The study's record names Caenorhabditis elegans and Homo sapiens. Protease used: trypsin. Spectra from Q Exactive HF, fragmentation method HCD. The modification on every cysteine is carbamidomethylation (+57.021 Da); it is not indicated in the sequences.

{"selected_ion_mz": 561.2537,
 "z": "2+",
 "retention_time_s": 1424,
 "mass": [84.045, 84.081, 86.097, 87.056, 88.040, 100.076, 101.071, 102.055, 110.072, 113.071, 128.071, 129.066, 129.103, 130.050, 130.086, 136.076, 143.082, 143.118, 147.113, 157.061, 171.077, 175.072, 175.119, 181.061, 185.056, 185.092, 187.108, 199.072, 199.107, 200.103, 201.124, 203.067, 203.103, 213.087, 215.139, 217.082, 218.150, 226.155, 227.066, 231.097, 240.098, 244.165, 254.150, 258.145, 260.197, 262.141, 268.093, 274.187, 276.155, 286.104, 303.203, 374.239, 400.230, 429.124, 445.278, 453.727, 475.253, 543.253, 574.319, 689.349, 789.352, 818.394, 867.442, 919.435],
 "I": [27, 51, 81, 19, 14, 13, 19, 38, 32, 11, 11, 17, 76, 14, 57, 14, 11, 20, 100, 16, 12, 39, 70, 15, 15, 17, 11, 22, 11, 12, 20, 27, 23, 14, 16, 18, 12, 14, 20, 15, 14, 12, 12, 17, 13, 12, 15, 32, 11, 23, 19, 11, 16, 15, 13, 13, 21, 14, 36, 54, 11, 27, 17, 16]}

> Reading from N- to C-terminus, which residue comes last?
Lysine (K)

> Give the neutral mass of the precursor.
By the relation M = (m/z − 1.00728) × 2, M is 1120.493 Da.

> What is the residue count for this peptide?
11 residues in total.

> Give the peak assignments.
y1 = 147.113, y3 = 303.203, y4 = 374.239, y5 = 445.278, y6 = 574.319, y7 = 689.349, y8 = 818.394, y9 = 919.435, b2 = 203.067, y1-H2O = 129.103, y1-NH3 = 130.086, b2-H2O = 185.056, b3-H2O = 286.104, a1 = 88.040, a2 = 175.072, int. AAG = 200.103, E-H2O immonium = 84.045, K-NH3 immonium = 84.081, E immonium = 102.055

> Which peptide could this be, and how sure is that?
DSTEDEAAGVK [99%]

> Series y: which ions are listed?
y1, y3, y4, y5, y6, y7, y8 and y9.

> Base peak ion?
The m/z 147.113 peak is y1, meaning the last residue (K), charge 1+.